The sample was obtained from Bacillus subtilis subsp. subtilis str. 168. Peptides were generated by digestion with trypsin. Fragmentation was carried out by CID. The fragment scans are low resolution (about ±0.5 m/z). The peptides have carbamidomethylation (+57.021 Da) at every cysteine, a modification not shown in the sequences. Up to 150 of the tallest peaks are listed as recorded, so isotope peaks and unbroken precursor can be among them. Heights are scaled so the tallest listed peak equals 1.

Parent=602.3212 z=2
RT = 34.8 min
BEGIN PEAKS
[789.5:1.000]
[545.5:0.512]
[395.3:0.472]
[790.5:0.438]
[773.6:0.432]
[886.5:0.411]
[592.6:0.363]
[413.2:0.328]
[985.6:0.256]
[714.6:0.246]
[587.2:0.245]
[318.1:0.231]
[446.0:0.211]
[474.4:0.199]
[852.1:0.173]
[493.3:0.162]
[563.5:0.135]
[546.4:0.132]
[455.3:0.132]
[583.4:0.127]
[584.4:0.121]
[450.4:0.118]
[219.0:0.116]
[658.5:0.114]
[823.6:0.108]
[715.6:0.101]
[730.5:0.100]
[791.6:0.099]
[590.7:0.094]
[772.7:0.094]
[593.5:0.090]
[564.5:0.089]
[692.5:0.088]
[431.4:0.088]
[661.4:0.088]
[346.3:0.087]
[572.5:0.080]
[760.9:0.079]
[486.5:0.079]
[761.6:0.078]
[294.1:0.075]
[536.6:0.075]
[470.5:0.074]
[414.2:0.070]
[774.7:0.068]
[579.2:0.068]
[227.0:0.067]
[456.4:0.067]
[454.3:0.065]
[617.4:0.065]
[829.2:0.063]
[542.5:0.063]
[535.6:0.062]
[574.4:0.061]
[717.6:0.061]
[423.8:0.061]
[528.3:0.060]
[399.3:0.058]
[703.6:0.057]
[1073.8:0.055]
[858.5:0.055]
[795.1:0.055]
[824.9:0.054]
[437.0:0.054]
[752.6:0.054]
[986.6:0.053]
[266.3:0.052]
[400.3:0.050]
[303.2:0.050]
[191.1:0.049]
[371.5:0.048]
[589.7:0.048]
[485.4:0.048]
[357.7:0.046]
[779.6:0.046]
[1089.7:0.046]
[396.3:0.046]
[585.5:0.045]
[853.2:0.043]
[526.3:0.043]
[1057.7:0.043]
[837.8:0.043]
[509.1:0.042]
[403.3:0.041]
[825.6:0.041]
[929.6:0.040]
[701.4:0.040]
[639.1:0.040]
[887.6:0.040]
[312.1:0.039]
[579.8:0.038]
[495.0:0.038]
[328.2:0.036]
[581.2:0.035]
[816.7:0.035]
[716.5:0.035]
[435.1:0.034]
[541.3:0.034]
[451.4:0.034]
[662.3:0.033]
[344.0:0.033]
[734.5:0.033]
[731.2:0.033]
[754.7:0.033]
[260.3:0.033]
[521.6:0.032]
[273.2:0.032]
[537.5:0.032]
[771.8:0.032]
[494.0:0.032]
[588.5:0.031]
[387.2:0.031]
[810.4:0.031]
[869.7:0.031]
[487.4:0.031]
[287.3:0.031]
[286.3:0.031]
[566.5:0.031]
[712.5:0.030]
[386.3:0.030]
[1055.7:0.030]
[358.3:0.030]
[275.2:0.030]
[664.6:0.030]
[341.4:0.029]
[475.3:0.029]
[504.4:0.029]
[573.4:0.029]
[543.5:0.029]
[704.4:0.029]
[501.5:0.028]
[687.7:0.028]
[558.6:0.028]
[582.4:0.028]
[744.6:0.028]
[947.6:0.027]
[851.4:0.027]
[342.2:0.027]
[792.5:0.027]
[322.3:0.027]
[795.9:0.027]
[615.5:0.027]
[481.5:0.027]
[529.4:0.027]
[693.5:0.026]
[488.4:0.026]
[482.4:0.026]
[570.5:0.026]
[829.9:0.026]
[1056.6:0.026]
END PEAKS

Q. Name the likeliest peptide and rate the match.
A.
1. SMVIDAIQAGAK - firm, 99%

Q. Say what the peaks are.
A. [(275.2, "y3+"), (328.2, "y4-H2O+"), (346.3, "y4+"), (403.3, "a4+"), (413.2, "b4-H2O+"), (414.2, "b4-H2O+ isotope"), (431.4, "b4+"), (474.4, "y5+"), (475.3, "y5+ isotope"), (493.3, "y10++"), (528.3, "b5-H2O+"), (529.4, "b5-H2O+ isotope"), (546.4, "b5+"), (617.4, "b6+"), (658.5, "y7+"), (730.5, "b7+"), (773.6, "y8+"), (774.7, "y8+ isotope"), (858.5, "b8+"), (886.5, "y9+"), (887.6, "y9+ isotope"), (929.6, "b9+"), (985.6, "y10+")]

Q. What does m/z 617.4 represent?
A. Peak m/z 617.4 -> b6+: the first 6 residues (SMVIDA), charge 1+.

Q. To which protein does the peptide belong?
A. Chemotaxis protein CheY (cheY, P24072), residues 88 to 99.